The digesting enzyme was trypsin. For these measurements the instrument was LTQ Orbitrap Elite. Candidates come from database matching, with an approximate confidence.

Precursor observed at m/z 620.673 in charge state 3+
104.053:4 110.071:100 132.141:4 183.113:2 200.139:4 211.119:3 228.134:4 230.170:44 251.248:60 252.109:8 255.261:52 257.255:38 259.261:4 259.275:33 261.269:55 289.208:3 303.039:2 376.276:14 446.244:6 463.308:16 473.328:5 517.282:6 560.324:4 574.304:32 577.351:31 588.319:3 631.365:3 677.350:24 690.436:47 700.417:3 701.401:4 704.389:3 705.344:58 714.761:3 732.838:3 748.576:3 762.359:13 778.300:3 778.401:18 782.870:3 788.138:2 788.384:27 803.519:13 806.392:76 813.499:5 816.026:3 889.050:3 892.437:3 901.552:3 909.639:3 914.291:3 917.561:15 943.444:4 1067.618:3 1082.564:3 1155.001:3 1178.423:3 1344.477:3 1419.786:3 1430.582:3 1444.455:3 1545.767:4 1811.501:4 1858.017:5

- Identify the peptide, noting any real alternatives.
  [TMT6plex]-SEAGMTHNILNSK[TMT6plex]
Posterior probability: 0.99

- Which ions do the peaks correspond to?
  - imm(M), 104.05
- imm(H), 110.07
- internal-NI-CO, 200.14
- internal-NI, 228.13
- cleaved tag, 230.17
- internal-HN, 252.11
- a1, 289.21
- y1, 376.28
- b2, 446.24
- y2, 463.31
- b3, 517.28
- y3-NH3, 560.32
- b4, 574.30
- y3, 577.35
- a5, 677.35
- y4, 690.44
- b5, 705.34
- a6, 778.40
- b6-H2O, 788.38
- y5, 803.52
- b6, 806.39
- y6, 917.56
- b7, 943.44

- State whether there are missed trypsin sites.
  Zero.